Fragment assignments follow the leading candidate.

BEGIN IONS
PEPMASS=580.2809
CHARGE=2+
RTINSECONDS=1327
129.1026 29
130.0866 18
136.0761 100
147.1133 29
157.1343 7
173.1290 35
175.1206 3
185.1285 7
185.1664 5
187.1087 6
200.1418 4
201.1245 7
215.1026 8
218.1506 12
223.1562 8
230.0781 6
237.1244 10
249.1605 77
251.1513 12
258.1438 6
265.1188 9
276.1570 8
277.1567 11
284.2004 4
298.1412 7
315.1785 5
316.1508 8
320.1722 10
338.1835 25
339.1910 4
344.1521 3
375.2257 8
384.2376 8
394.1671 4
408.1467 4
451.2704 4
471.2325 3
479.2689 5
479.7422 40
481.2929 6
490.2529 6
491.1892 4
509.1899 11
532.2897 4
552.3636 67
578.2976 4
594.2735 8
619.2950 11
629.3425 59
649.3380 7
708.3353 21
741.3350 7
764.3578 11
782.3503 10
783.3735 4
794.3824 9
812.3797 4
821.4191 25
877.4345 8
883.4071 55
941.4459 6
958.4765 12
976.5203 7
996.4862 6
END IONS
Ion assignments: {"136.0761": "Y immonium", "249.1605": "a2", "883.4071": "y7", "129.1026": "y1-18", "147.1133": "y1", "130.0866": "y1-17", "764.3578": "y6-18", "509.1899": "internal-TYED", "619.2950": "y5", "277.1567": "b2", "782.3503": "y6", "276.1570": "y2", "375.2257": "y3", "258.1438": "y2-18", "490.2529": "y4", "996.4862": "y8"}
Candidate: YITYEDVEK
Certainty: 0.99
Formula: C53H78N10O19; Monoisotopic mass: 1158.5445 Da; Mass error: +2.4 ppm; Order not shown by the fragments: none
Looks chimeric with: SIHLNDNFAK [z=2] - b2 201.1245, y2 218.1506, b3 338.1835, b4 451.2704, y6 708.3353, b7 794.3824, y7 821.4191, b8 941.4459, y8 958.4765

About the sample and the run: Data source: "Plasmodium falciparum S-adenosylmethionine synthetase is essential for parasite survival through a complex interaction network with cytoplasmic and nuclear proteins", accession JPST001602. Sample details: organism: Plasmodium falciparum; strain: NF54; extract: streptavidin pull-down of biotinylated proteins; method: nanoLC-MS/MS Orbitrap Exploris 480 DDA positive mode. Protein digestion was performed with trypsin. Precursors were fragmented using HCD.